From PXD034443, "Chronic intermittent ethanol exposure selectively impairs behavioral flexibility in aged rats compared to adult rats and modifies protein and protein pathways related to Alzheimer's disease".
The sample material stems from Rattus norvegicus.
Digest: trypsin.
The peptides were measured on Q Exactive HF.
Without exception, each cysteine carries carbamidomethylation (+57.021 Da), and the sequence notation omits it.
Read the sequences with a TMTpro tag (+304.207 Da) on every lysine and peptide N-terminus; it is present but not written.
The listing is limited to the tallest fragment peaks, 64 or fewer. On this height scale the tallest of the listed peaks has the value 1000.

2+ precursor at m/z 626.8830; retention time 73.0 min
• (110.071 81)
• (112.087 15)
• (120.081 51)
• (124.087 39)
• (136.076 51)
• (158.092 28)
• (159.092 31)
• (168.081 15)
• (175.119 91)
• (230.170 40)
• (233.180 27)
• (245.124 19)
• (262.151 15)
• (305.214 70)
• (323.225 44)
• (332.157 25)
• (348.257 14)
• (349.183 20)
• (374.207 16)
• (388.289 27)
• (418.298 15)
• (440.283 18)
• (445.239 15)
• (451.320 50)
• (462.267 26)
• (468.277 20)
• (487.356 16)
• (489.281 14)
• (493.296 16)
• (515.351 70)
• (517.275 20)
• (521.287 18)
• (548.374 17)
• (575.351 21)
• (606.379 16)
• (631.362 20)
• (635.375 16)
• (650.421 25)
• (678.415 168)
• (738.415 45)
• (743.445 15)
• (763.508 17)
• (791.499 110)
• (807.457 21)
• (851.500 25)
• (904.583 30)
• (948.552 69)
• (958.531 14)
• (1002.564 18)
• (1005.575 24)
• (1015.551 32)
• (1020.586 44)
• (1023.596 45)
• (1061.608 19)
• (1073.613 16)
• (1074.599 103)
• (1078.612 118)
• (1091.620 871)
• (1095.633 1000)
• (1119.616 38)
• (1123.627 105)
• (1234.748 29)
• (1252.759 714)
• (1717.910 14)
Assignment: PLYILSSR
Assignment confidence: 99%
Close rivals: nothing close
Modifications: only the fixed ones
Elemental formula: C52[13C]7H98N12[15N]2O15
Error: +0.2 ppm
Share of listed intensity explained: 33%
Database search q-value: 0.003
Species: Rattus norvegicus
Order not fixed by the main ion series: none
Assignments: 175.119 = y1, 262.151 = y2, 349.183 = y3, 462.267 = y4, 575.351 = y5, 738.415 = y6, 851.500 = y7, 515.351 = b2, 678.415 = b3, 791.499 = b4, 904.583 = b5, 158.092 = y1-NH3, 245.124 = y2-NH3, 332.157 = y3-NH3, 445.239 = y4-NH3, 487.356 = a2, 650.421 = a3, 763.508 = a4, 1252.759 = precursor, 112.087 = immonium R-NH3, 136.076 = immonium Y, 305.214 = intact tag